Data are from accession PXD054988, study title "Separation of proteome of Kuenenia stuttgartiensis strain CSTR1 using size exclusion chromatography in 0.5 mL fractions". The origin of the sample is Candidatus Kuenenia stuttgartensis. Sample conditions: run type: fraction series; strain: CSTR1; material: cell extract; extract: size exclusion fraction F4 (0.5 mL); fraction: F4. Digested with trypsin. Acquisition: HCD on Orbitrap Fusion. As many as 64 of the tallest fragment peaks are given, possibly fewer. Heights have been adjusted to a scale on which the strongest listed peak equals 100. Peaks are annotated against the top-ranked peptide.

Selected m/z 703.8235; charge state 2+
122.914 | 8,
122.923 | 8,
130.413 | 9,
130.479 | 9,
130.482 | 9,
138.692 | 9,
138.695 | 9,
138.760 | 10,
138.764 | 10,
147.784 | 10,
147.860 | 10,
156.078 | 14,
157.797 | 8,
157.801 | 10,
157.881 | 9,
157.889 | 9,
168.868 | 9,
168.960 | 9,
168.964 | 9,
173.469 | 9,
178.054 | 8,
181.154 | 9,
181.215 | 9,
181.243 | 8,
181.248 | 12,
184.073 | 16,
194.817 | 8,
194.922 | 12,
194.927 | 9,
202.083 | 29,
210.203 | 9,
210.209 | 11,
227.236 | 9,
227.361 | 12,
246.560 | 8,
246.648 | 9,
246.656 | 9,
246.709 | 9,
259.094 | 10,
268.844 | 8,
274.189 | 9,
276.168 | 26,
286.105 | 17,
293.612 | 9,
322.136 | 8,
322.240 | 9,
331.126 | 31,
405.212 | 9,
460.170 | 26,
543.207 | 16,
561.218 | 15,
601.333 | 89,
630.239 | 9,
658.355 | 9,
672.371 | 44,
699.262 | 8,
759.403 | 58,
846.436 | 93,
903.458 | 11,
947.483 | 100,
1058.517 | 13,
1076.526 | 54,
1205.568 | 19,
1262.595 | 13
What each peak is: 276.168 (y2 +TR) | 405.212 (y3 +E) | 601.333 (y5 +PV) | 672.371 (y6 +A) | 759.403 (y7 +S) | 846.436 (y8 +S) | 947.483 (y9 +T) | 1076.526 (y10 +E) | 1205.568 (y11 +E) | 1262.595 (y12 +G) | 202.083 (b2 +(+57.02)-SG) | 331.126 (b3 +E) | 460.170 (b4 +E) | 561.218 (b5 +T) | 1058.517 (y10-H2O) | 184.073 (b2-H2O) | 543.207 (b5-H2O) | 630.239 (b6-H2O) | 259.094 (internal EE)
Plausible peptides:
1) (+57.02)-SGEETSSAPVETR, probability 0.90
Modified residues: carbamidomethylation on the N-terminus; Matched intensity: 61%; Backbone bonds with an ion: 10 of 12; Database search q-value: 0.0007; Residues the ladder does not order: P9-V10, T12-R13